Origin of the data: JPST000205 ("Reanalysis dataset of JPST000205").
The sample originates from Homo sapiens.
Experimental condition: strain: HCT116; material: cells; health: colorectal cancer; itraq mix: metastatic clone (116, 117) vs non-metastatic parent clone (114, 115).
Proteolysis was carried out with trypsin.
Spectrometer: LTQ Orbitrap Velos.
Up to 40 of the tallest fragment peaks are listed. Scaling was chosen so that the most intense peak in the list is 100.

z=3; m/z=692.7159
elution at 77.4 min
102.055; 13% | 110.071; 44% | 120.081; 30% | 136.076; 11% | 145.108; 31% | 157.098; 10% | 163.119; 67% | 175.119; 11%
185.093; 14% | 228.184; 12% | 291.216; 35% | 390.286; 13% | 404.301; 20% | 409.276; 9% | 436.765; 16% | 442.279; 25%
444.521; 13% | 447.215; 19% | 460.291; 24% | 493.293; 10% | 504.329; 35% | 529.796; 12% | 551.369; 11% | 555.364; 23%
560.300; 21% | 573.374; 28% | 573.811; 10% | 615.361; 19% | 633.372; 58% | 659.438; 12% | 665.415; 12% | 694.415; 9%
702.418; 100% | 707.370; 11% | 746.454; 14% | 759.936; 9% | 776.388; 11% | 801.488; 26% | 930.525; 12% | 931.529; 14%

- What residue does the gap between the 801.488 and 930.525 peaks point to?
  Spacing 129.037 -> glutamate (E), residue mass 129.043.

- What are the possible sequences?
  [+144.1021]-TITLEVEPSDTIENVK[+144.1021] - firm, 99%

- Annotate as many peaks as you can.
  702.418 is b5+, 633.372 is y4+, 291.216 is y1+, 504.329 is y3+, 573.374 is b4+, 801.488 is b6+, 442.279 is b3-H2O+, 460.291 is b3+, 555.364 is b4-H2O+, 615.361 is y4-H2O+, 931.529 is b7+ isotope, 746.454 is y5+, 185.093 is internal PS, 102.055 is Imm-E, 390.286 is y2+, 930.525 is b7+, 157.098 is internal PS-CO, 573.811 is y9++